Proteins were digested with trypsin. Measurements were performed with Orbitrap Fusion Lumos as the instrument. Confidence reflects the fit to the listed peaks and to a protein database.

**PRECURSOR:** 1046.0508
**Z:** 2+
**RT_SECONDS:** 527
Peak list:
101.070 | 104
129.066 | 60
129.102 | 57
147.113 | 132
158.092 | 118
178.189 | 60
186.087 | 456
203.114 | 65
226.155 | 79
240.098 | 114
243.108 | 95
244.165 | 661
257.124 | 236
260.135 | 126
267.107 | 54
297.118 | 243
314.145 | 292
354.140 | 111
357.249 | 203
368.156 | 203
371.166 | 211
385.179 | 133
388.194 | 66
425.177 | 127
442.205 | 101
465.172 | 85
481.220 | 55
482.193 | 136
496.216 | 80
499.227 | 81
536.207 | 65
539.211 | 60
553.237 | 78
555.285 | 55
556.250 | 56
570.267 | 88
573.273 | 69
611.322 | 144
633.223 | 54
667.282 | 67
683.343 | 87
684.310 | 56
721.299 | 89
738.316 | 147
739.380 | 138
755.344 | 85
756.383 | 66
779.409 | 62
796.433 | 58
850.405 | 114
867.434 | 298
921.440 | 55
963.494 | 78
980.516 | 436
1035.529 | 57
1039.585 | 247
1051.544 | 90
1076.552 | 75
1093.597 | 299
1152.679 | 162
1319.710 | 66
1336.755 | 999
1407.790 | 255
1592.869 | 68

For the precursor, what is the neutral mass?
Taking the proton mass 1.00728 off the m/z and then multiplying by 2 gives 2090.087 Da.

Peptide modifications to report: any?
No.

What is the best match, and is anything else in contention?
1. NAGQQGQAPSLGQQQQILPK, 99%

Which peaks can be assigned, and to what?
101.070 imm. Q, 129.066 AG internal, 129.102 y(1)-H2O, 147.113 y(1), 158.092 a(2), 186.087 b(2), 226.155 y(2)-H2O, 243.108 b(3), 244.165 y(2), 257.124 QQ internal, 314.145 GQQ internal, 354.140 b(4)-NH3, 357.249 y(3), 371.166 b(4), 385.179 QQQ internal, 442.205 QQGQ internal, 481.220 b(5)-H2O, 482.193 b(5)-NH3, 499.227 b(5), 556.250 b(6), 667.282 b(7)-NH3, 684.310 b(7), 738.316 b(8)-NH3, 755.344 b(8), 980.516 y(19)-NH3++, 1039.585 y(9), 1152.679 y(10), 1336.755 y(12), 1407.790 y(13), 1592.869 y(15)

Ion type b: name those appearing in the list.
b2, b3, b4, b5, b6, b7 and b8.

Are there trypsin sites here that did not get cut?
None were missed.

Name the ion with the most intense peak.
m/z 1336.755: y(12), the last 12 residues (PSLGQQQQILPK), charge 1+.